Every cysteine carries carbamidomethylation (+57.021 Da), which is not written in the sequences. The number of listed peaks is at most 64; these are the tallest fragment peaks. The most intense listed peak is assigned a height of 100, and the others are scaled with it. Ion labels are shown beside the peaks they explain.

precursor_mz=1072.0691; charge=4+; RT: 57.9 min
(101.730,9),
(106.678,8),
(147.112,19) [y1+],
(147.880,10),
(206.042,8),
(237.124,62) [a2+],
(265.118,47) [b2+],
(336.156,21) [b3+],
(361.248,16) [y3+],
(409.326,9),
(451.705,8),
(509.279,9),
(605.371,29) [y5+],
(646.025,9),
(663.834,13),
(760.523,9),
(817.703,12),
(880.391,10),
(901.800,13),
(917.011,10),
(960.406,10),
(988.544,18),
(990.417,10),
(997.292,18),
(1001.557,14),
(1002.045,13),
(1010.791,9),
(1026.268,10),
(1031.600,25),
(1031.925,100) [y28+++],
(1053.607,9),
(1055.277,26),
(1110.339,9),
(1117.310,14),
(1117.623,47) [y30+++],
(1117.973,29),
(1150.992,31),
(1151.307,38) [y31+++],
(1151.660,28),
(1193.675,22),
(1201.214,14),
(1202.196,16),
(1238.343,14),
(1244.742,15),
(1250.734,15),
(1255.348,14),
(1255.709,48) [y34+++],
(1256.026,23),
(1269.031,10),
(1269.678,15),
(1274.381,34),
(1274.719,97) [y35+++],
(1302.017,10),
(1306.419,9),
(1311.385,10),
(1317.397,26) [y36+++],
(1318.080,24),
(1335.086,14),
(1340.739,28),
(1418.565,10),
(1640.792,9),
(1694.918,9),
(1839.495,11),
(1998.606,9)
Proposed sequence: TYAQGGQQTWAPERPLVGVN[+0.9840]GLDVTSLRPFDLVIPFTIK (very low); alternatively TYAQGGQQ[+0.9840]TWAPERPLVGVNGLDVTSLRPFDLVIPFTIK (very low); alternatively TYAQGGQ[+0.9840]QTWAPERPLVGVNGLDVTSLRPFDLVIPFTIK (very low); alternatively TYAQ[+0.9840]GGQQTWAPERPLVGVNGLDVTSLRPFDLVIPFTIK (very low)
Same sequence; the site is what is uncertain.

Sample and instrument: Species sampled: Homo sapiens. Fragmentation mode: HCD.